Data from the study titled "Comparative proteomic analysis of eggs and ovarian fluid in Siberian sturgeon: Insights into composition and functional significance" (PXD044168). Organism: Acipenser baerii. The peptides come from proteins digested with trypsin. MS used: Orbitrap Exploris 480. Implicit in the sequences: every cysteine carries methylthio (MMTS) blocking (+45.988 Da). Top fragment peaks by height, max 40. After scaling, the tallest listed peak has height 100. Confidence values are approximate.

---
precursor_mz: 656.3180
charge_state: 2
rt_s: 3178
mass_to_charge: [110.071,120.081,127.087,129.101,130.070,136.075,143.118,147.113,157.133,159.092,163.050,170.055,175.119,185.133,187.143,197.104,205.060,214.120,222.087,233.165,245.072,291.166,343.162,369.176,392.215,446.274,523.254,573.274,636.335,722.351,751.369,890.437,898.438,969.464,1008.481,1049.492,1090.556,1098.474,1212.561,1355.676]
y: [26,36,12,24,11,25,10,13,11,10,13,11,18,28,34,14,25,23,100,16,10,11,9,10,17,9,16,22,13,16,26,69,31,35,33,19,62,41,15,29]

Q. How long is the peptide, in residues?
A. The peptide is 12 residues long.

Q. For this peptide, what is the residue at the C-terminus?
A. Lysine [K].

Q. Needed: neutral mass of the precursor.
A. 1310.621 Da = 2 × (m/z − 1.00728).

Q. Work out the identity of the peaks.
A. 147.113 y1 | 291.166 y3 | 392.215 y4 | 523.254 y5 | 636.335 y6 | 751.369 y7 | 898.438 y8 | 969.464 y9 | 1212.561 y11 | 214.120 b2 | 343.162 b3 | 120.081 imm F

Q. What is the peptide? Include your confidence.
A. VNEAFDLMTSGK
Posterior probability: 0.99
Could also be: none found